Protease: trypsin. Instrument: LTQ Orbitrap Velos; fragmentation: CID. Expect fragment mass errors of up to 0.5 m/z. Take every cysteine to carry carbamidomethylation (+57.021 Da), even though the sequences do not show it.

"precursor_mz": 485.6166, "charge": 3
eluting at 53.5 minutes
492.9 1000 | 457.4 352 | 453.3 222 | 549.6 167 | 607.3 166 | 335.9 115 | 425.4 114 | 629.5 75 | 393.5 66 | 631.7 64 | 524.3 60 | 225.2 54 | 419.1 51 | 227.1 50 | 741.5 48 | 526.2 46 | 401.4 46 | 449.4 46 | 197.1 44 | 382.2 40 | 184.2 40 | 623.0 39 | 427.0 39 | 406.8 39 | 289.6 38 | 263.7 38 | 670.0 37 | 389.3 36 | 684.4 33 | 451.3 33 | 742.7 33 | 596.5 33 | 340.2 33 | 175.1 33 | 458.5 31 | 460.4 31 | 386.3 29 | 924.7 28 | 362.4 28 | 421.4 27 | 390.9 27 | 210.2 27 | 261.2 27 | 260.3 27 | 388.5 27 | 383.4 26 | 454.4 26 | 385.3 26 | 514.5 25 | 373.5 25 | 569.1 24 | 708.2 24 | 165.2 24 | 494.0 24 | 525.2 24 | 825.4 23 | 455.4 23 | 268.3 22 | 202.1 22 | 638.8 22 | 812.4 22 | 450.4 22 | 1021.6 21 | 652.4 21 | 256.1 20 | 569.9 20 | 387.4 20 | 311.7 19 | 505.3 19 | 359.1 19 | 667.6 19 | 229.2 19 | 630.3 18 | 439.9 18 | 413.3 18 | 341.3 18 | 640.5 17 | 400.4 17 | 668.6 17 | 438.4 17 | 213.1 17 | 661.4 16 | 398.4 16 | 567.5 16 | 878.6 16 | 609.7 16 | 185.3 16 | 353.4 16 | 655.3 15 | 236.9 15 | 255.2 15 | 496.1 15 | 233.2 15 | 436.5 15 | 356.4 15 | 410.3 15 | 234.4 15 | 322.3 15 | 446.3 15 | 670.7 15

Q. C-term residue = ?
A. Arginine, symbol R.

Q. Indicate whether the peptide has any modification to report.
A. No.

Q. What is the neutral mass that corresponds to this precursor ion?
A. 1453.828 Da, i.e. (m/z − 1.00728) × 3.

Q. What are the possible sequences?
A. ELDLAQDRIIIR
Est. probability: 99%

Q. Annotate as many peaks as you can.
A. 492.9 is y8^2+ | 457.4 is y7^2+ | 453.3 is b4-H2O | 549.6 is y9^2+ | 607.3 is y10^2+ | 335.9 is b6^2+ or y5^2+ | 524.3 is b5-H2O | 401.4 is y3 | 175.1 is y1 | 454.4 is b4-H2O 13C | 525.2 is b5-H2O 13C

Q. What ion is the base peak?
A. What appears at m/z 492.9 is y8^2+, namely the last 8 residues (AQDRIIIR), charge 2+.

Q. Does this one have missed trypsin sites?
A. No cut occurred after R8, so the count is 1.

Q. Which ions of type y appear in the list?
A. y1, y3, y7, y8, y9 and y10.